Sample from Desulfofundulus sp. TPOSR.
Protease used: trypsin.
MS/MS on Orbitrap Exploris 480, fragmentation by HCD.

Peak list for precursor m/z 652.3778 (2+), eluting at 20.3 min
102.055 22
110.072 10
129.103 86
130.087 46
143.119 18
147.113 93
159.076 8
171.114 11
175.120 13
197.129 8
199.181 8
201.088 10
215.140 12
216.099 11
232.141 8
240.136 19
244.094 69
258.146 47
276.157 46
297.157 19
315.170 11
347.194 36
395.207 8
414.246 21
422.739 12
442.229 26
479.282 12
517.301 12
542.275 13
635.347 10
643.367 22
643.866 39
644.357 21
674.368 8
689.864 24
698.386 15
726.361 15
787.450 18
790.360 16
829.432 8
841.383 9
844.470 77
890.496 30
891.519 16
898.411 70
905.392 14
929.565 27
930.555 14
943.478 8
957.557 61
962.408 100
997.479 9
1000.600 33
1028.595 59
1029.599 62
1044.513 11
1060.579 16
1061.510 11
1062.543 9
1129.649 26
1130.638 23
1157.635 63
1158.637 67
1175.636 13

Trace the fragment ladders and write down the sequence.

The precursor sits at m/z 652.3778 with charge 2+, so the neutral mass is 1302.741 Da.

The y ions, taken from the C-terminus, build up from water plus a proton (19.018):
y1 147.113: +128.095 = K
y2 276.157: +129.044 = E
y3 347.194: +71.037 = A
y5 517.301: +170.107 = a mass that would fit A + V, or G + L/I
y 890.496: +373.195 = residues not identified by this step
Last y ion to whole peptide (MH+): 413.25 = residues not identified by this step

b ladder, starting at 1.007 for a proton, read from the N-terminus:
b2 159.076: +158.069 = a mass that would fit A + S, or G + T
b3 258.146: +99.070 = V
b4 414.246: +156.100 = R
b6 674.368: +260.122 = a mass that would fit L/I + M(+15.99), or P + Y
b7 787.450: +113.082 = L/I
b8 844.470: +57.020 = G
b9 957.557: +113.087 = L/I
b10 1028.595: +71.038 = A
b11 1157.635: +129.040 = E
From the final b ion to the full peptide (MH+, water subtracted): 128.10 = K

So far the sequence reads [158.069]VR[260.122]LGLAEK, with masses in place of the unread parts. Leu and Ile weigh the same, so both are written L.

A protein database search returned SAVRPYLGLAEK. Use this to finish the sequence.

- SA: calculated 158.069, observed 158.069
- PY: calculated 260.116, observed 260.122
Total: 1302.730 Da calculated, 1302.741 Da from the precursor.

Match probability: 99%
Peak labels: 102.055: E immonium; 129.103: y1-H2O+; 130.087: y1-NH3+; 143.119: internal AV-CO; 147.113: y1+; 159.076: b2+; 171.114: internal AV; 201.088: internal AE; 240.136: b3-H2O+; 258.146: b3+; 276.157: y2+; 347.194: y3+; 414.246: b4+; 422.739: b8++; 479.282: b9++; 517.301: y5+; 643.367: p-H2O++; 643.866: p-NH3++; 674.368: b6+; 787.450: b7+; 844.470: b8+; 890.496: y8+; 929.565: a9+; 957.557: b9+; 1000.600: a10+; 1028.595: b10+; 1029.599: b10+ 13C; 1129.649: a11+; 1157.635: b11+; 1158.637: b11+ 13C